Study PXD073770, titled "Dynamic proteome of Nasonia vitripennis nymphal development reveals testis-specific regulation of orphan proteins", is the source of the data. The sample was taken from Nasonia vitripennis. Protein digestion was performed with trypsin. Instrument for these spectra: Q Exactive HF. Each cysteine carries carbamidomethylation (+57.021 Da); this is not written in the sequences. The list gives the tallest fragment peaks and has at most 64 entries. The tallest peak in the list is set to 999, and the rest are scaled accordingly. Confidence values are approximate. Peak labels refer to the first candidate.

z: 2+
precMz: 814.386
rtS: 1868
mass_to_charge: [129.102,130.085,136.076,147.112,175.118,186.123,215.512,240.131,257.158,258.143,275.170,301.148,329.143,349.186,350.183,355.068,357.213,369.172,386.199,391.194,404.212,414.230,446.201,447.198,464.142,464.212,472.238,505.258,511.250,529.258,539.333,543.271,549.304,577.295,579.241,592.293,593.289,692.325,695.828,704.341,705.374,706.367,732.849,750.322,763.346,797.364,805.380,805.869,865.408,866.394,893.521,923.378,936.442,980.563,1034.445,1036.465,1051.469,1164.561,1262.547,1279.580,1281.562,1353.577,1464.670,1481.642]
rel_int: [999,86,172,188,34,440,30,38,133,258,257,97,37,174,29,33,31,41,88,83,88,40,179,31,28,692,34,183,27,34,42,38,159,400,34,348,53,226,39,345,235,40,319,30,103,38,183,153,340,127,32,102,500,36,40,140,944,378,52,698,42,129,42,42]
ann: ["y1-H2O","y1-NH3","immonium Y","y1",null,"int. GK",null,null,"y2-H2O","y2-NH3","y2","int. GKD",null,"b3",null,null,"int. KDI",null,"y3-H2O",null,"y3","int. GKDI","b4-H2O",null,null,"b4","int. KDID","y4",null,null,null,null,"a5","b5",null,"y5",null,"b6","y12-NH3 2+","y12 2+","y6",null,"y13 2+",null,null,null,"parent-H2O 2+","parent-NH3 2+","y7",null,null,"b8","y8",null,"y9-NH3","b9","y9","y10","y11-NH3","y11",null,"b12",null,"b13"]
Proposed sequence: YGKDIDACLSTEQK
Certainty: very high
PTMs: only the fixed ones
Order taken from the database: none